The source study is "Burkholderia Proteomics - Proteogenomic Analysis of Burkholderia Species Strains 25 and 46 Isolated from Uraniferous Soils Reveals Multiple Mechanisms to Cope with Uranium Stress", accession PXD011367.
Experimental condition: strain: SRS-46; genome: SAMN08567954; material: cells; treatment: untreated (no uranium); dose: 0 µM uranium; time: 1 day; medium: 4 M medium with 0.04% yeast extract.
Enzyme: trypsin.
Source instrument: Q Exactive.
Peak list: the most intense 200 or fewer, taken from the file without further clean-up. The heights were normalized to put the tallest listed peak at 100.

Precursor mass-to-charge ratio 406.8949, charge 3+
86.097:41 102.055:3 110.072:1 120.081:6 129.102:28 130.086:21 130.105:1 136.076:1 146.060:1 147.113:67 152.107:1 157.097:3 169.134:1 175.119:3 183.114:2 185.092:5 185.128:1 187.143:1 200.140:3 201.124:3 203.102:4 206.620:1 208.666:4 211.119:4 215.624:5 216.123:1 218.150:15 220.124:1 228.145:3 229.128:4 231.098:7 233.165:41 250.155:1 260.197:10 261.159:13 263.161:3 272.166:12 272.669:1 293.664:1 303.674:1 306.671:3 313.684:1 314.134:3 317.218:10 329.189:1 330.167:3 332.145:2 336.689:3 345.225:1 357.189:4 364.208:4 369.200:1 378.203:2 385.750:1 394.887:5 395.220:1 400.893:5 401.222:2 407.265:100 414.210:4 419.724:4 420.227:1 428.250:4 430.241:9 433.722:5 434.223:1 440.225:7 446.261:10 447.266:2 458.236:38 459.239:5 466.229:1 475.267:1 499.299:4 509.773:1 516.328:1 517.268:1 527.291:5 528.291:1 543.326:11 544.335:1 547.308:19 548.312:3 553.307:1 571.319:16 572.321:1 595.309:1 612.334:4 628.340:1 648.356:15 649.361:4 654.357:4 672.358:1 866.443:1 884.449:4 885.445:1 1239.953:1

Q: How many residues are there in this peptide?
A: A total of 11 residues.

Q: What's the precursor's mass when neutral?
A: 1217.663 Da, the result of (m/z minus 1.00728) times 3.

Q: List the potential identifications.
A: ARETLTTEVAK
Certainty: near certain, 99%

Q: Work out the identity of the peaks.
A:
86.097	imm. L/I
102.055	imm. E
129.102	y1-H2O
130.086	y1-NH3
130.105	y1-H2O isotope
147.113	y1
185.092	int(TT-H2O)
200.140	y2-H2O
201.124	y2-NH3
203.102	int(TT)
211.119	b2-NH3
218.150	y2
228.145	b2
231.098	int(ET)
314.134	int(TTE-H2O)
317.218	y3
329.189	a3
330.167	int(TEV)
332.145	int(TTE)
336.689	b6(2+)
357.189	b3
378.203	b7-H2O(2+)
400.893	precursor-H2O(3+)
401.222	precursor-NH3(3+)
428.250	y4-H2O
430.241	a4
440.225	b4-H2O
446.261	y4
447.266	y4 isotope
458.236	b4
459.239	b4 isotope
543.326	a5
547.308	y5
548.312	y5 isotope
553.307	b5-H2O
571.319	b5
572.321	b5 isotope
648.356	y6
649.361	y6 isotope
654.357	b6-H2O
884.449	b8-H2O
885.445	b8-H2O isotope